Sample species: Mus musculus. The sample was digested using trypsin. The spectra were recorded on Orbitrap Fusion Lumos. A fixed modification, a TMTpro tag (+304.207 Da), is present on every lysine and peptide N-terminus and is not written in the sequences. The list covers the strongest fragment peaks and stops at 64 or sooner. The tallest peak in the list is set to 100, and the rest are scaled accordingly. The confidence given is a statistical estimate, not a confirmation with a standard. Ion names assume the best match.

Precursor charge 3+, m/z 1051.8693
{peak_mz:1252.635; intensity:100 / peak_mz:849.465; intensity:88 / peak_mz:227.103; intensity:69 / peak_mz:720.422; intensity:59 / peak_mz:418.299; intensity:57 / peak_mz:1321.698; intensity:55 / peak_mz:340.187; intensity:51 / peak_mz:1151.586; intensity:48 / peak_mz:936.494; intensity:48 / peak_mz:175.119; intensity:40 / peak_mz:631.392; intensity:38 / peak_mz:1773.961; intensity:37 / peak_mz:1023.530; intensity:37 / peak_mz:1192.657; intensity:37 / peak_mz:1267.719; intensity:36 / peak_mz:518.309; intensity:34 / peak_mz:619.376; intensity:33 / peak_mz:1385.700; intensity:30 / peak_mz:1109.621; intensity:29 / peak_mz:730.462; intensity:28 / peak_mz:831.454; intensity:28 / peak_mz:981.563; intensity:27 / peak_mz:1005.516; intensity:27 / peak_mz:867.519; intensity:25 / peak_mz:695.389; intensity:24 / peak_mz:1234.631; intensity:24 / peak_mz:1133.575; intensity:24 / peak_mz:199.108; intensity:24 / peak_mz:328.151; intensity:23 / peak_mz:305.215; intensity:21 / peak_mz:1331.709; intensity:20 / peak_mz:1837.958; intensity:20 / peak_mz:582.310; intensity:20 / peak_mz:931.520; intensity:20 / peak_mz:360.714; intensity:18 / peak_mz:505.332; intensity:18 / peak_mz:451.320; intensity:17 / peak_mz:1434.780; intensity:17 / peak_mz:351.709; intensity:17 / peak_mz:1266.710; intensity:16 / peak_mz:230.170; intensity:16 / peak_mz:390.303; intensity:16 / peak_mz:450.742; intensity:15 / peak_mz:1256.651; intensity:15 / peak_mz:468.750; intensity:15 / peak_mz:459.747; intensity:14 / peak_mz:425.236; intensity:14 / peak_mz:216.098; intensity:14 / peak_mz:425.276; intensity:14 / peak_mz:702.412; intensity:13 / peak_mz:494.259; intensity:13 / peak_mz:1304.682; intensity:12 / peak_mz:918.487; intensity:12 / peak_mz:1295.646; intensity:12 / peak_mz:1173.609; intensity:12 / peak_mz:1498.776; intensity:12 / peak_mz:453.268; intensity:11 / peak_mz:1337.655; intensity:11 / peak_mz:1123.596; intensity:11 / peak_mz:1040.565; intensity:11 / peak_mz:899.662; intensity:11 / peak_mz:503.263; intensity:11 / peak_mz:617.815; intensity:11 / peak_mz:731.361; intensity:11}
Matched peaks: y1 (175.119), internal TP (199.108), internal NT (216.098), internal PE (227.103), whole tag (305.215), internal TPE (328.151), internal PEL (340.187), a1 (390.303), b1 (418.299), internal PELI (453.268), b2 (505.332), y4-CH4SO (518.309), y4 (582.310), b3 (619.376), y5-CH4SO (631.392), y5 (695.389), b4-H2O (702.412), b4 (720.422), y6-CH4SO (730.462), b5-H2O (831.454), b5 (849.465), y7-CH4SO (867.519), b6-H2O (918.487), y7 (931.520), b6 (936.494), y8-CH4SO (981.563), b7-H2O (1005.516), b7 (1023.530), y9-CH4SO (1109.621), a8 (1123.596), b8-H2O (1133.575), b8 (1151.586), b9-H2O (1234.631), b9 (1252.635), y10-CH4SO (1256.651), y11-CH4SO (1385.700), y12-CH4SO (1498.776), y15-CH4SO (1837.958)
Leading candidate: ISNTESSQTPELIEM[Oxidation]QNHVIM[Oxidation]FLR, 0.99
Molecular formula: C129[13C]7H222N34[15N]2O45S2 | Calculated mass: 3152.5807 Da | Precursor error: +1.7 ppm | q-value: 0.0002 | Observed mass: 3152.586 Da | Order taken from the database: P10-N17, H18-V19, M21-L23